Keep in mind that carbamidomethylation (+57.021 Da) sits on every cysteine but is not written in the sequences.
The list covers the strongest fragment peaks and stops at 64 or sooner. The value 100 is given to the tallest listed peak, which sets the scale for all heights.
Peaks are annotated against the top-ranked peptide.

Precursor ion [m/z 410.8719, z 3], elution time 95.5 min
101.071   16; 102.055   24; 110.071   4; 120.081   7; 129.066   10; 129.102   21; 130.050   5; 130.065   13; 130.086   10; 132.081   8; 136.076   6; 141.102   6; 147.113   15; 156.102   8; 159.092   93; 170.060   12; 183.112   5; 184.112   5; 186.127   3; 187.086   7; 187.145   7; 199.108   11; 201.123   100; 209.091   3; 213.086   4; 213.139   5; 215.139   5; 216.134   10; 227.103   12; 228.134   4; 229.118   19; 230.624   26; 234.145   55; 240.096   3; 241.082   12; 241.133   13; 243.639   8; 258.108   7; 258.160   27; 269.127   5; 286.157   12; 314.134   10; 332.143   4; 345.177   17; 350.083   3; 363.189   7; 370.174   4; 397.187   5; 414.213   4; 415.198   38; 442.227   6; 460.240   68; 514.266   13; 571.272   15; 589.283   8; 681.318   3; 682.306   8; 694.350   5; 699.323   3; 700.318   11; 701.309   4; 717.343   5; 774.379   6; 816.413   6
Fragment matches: {"147.11": "y1+ +K", "234.15": "y2+ +S", "363.19": "y3+ +E", "460.24": "y4+ +P", "230.62": "y4++", "589.28": "y5+ +E", "717.34": "y6+ +Q", "816.41": "y7+ +V", "229.12": "b2+ +DI", "415.20": "b3+ +W", "514.27": "b4+ +V", "129.10": "y1-H2O+", "130.09": "y1-NH3+", "216.13": "y2-H2O+", "345.18": "y3-H2O+", "442.23": "y4-H2O+", "571.27": "y5-H2O+", "700.32": "y6-NH3+", "397.19": "b3-H2O+", "201.12": "a2+", "199.11": "internal-EP-CO", "209.09": "internal-EP-H2O", "227.10": "internal-EP", "228.13": "internal-VQ", "240.10": "internal-QE-H2O", "258.11": "internal-QE", "258.16": "internal-WV-CO", "286.16": "internal-WV", "314.13": "internal-PES", "414.21": "internal-WVQ", "101.07": "immonium Q", "102.06": "immonium E", "159.09": "immonium W"}
Possible identities:
* DIWVQEPESK 0.99
Modifications: none
Cleavages seen: 8 of 9
Species: Homo sapiens

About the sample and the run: The sample under study is from Homo sapiens. Recorded for this sample: material: colorectal tissue, microdissected cells (FFPE); clinical group: adenoma. The protease here was trypsin. For these spectra the fragmentation method was HCD.